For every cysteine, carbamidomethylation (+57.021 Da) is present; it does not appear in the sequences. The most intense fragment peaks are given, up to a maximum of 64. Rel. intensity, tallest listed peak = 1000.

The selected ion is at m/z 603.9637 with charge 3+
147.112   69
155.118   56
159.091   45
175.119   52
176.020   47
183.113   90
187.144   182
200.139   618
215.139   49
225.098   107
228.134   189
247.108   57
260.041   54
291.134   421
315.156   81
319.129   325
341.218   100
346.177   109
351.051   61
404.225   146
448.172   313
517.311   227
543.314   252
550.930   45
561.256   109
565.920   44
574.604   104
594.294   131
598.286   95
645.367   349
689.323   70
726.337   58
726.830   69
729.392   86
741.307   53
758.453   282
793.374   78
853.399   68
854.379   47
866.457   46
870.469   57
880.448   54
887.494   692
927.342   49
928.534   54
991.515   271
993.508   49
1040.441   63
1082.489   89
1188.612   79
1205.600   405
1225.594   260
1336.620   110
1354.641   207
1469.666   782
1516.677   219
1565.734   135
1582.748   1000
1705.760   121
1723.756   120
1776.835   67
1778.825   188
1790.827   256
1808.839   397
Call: NLIDESGTNHWPEGLK, probability 0.99
Mods: none; Chemical formula: C79H120N22O27; Precursor mass error: -0.0 ppm; Matched intensity: 37%; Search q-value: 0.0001; Source protein: Ran-binding protein 6 (Ranbp6, Q8BIV3); Position in protein: 127-142; Taxon: Mus musculus; Measured neutral mass: 1808.869 Da; Residues the ladder does not order: N1-L2, S6-N9, P12-L15
Interpreted peaks: y1 at 147.11, W immonium at 159.09, a2 at 200.14, b2 at 228.13, b3 at 341.22, y5 at 543.31, precursor-NH3^3 at 598.29, y13-H2O^2 at 726.34, y13-NH3^2 at 726.83, y6 at 729.39, y7 at 866.46, y11 at 1225.59, y12-H2O at 1336.62, y12 at 1354.64, y13 at 1469.67, y14-NH3 at 1565.73, y14 at 1582.75

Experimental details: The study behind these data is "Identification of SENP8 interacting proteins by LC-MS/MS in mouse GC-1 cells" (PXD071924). The sample is from Mus musculus. Conditions of this sample: strain: GC-1 spermatogonial cell line; material: cell lysate; genotype: Flag-SENP8 overexpression; extract: anti-Flag immunoprecipitation, in-gel digest. Digestion was done with trypsin. Spectrometer: Orbitrap Fusion Lumos. Fragments with a clear isotope pattern were recalculated as singly charged ions.